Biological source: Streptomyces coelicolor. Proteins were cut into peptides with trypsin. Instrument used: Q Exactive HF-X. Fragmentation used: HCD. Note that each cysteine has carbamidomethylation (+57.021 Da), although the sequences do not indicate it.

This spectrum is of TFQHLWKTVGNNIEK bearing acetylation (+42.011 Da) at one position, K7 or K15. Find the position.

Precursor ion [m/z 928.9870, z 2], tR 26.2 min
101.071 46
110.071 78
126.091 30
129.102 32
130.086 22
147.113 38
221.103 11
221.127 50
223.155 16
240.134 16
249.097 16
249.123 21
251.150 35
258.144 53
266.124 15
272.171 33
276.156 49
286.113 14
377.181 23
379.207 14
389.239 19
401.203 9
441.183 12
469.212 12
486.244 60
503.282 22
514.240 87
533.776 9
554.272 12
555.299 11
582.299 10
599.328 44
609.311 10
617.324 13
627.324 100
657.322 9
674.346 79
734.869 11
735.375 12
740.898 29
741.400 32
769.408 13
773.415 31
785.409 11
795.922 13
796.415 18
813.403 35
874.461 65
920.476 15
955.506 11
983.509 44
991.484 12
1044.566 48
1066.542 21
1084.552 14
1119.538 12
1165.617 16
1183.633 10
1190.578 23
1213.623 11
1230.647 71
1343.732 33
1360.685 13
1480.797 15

The modified residue is K7: TFQHLWK[+42.0106]TVGNNIEK. Compatible with y2 at 276.156, y6 at 674.346 and y8 at 874.461: K7. Not compatible: K15.

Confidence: confident, 99%
Assigned peaks: 147.113 y1, 276.156 y2, 389.239 y3, 503.282 y4, 617.324 y5, 674.346 y6, 773.415 y7, 874.461 y8, 1044.566 y9, 1230.647 y10, 1343.732 y11, 1480.797 y12, 740.898 y12^2, 249.123 b2, 377.181 b3, 514.240 b4, 627.324 b5, 813.403 b6, 983.509 b7, 1084.552 b8, 1183.633 b9, 734.869 b12^2, 129.102 y1-H2O, 130.086 y1-NH3, 258.144 y2-H2O, 657.322 y6-NH3, 1213.623 y10-NH3, 795.922 y13-H2O^2, 796.415 y13-NH3^2, 609.311 b5-H2O, 1066.542 b8-H2O, 533.776 b8-H2O^2, 1165.617 b9-H2O, 221.127 a2, 486.244 a4, 599.328 a5, 785.409 a6, 920.476 parent-NH3^2, 223.155 internal HL-CO, 251.150 internal HL, 266.124 internal QH, 286.113 internal GNN, 379.207 internal QHL, 101.071 immonium Q, 110.071 immonium H, 126.091 immonium K(ac)-NH3, 735.375 b12^2 isotope, 741.400 y12^2 isotope